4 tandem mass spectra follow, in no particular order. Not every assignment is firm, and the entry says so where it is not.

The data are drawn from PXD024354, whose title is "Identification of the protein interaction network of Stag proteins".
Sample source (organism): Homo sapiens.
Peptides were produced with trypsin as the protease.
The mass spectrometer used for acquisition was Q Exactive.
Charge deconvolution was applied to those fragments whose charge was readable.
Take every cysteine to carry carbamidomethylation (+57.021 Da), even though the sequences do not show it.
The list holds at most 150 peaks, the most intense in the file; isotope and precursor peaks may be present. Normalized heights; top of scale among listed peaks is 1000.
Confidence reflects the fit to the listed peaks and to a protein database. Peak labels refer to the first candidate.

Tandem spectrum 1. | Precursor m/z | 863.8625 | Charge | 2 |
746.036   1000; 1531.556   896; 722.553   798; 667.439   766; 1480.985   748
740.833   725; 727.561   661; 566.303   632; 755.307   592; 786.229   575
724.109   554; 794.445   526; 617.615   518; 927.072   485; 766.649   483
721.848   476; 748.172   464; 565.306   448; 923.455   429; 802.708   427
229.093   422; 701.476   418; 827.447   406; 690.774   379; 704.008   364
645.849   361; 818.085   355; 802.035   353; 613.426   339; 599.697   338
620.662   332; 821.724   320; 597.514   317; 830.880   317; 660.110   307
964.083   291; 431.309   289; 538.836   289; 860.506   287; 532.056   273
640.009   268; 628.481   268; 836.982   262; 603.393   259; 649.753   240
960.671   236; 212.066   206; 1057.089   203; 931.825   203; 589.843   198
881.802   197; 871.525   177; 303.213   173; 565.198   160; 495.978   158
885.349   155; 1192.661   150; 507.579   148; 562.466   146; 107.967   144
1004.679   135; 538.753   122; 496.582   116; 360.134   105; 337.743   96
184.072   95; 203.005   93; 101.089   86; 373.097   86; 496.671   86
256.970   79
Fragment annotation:
212.066: b2-NH3
229.093: b2
303.213: y2
360.134: b3
431.309: y3
Candidate sequences: {"NNMDENMDESDKRK with an M+1 precursor": "50%"}

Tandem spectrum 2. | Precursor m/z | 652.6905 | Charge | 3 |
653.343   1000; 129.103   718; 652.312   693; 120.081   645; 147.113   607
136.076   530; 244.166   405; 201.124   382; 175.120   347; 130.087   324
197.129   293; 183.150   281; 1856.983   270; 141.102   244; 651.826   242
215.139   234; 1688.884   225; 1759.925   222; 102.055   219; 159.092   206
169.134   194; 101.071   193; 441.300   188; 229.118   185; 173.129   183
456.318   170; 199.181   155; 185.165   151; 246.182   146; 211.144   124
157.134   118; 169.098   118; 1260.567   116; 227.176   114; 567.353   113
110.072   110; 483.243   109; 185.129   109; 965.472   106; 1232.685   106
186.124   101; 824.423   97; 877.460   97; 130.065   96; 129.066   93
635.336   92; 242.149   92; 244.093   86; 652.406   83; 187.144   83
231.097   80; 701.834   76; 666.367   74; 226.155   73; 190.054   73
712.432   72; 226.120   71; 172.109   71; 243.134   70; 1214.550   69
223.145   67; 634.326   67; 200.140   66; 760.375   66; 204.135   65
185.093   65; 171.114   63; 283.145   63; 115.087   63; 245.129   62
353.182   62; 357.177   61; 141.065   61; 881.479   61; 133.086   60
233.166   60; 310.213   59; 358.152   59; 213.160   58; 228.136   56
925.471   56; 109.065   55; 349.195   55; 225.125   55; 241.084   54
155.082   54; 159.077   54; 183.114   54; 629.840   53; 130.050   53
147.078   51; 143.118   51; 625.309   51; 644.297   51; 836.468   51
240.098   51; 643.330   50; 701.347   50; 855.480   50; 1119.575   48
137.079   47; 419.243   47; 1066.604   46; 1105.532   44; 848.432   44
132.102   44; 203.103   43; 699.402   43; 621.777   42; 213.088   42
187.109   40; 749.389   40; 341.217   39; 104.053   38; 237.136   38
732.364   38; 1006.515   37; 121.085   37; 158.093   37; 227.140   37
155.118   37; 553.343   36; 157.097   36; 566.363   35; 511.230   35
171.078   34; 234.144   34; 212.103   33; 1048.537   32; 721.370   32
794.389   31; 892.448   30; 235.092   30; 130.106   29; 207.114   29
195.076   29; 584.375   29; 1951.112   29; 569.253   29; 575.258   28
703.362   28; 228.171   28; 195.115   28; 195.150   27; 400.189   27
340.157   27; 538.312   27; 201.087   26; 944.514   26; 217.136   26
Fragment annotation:
101.071: imm Q
129.103: y1-H2O
130.087: y1-NH3
147.113: y1
159.092: imm W
169.134: a2
197.129: b2
226.120: PAG internal
228.171: y2-H2O
246.182: y2
310.213: PIV internal
358.152: GNW internal
419.243: y8-H2O++
456.318: y4
567.353: y5-NH3
584.375: y5
625.309: b6
699.402: y6
855.480: y8
1006.515: y9
1232.685: y11
1688.884: y15
1759.925: y16
1856.983: y17
Candidate sequences: {"VPAGNWVLIEGVDQPIVK + a sodium ion in place of a proton (+21.982 Da) (site open)": "90%"}

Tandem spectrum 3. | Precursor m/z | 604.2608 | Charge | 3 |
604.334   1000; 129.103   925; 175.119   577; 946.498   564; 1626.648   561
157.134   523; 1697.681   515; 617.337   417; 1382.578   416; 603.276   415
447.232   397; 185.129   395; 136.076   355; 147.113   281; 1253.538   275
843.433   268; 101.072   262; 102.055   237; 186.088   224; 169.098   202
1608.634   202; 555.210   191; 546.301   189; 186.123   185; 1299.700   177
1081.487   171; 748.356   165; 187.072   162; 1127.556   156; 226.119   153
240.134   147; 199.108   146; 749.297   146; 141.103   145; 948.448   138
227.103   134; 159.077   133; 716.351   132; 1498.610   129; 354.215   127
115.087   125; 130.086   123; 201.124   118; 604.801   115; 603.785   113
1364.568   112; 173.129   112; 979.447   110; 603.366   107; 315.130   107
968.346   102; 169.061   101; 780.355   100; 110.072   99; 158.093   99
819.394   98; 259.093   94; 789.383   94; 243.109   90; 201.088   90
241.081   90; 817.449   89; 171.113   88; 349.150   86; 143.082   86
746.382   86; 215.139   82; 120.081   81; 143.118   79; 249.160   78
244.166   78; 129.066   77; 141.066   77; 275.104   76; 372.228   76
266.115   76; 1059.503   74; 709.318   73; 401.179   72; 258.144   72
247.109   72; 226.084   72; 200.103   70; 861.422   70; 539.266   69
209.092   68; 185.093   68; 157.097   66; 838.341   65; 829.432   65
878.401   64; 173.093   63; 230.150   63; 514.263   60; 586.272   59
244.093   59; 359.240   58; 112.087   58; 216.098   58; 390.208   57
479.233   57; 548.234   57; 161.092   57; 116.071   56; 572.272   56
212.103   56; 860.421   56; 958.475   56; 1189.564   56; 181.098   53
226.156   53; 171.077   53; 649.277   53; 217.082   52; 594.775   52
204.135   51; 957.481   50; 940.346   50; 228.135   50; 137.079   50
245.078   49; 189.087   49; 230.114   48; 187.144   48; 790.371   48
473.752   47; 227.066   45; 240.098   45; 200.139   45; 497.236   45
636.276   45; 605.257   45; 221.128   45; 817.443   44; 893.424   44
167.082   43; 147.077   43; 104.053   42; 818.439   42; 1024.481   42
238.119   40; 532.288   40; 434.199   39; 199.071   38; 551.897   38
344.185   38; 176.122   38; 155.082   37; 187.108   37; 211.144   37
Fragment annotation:
101.072: imm Q
102.055: imm E
112.087: imm R-NH3
157.134: a2
158.093: y1-NH3
175.119: y1
176.122: y1 13C
185.129: b2
228.135: AVG internal
390.208: y3
447.232: y4
546.301: y5
617.337: y6
746.382: y7
843.433: y8
940.346: a9
968.346: b9
1081.487: y10
1253.538: y12
1382.578: y13
1608.634: y15-H2O
1626.648: y15
1697.681: y16
Candidate sequences: {"LAEDEGDSEPEAVGQSR with a sodium ion in place of a proton (+21.982 Da) (unlocalised)": "90%"}

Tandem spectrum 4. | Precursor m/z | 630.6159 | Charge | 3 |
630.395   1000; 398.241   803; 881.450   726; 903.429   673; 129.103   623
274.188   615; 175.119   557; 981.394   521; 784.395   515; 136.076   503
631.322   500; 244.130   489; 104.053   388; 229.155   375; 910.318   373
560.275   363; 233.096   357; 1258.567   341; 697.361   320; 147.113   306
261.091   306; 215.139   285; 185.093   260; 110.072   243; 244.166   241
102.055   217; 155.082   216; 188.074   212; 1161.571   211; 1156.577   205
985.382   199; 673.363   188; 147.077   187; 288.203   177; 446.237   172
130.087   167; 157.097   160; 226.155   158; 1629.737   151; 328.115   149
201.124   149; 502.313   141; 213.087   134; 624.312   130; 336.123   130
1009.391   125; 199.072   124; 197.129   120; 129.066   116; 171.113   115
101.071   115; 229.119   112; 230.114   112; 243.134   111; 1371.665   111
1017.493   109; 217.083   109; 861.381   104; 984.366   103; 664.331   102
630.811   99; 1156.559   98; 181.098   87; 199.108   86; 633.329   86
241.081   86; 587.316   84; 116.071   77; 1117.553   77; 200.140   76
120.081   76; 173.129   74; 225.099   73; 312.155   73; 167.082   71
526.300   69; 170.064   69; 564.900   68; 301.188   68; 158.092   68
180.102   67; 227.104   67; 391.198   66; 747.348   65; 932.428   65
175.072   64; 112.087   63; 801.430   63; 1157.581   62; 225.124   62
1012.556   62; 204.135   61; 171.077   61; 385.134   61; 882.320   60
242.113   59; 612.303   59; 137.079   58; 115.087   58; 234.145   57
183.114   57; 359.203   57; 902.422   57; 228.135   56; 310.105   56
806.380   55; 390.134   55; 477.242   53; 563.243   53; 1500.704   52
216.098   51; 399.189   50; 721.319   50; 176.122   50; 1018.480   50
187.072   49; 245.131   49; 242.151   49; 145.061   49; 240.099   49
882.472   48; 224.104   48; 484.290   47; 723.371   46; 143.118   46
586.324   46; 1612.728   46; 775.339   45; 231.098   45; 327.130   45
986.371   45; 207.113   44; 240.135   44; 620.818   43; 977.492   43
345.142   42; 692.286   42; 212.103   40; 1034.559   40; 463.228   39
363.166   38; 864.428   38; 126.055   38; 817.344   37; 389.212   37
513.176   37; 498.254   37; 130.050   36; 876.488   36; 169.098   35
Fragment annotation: -
Candidate sequences: none found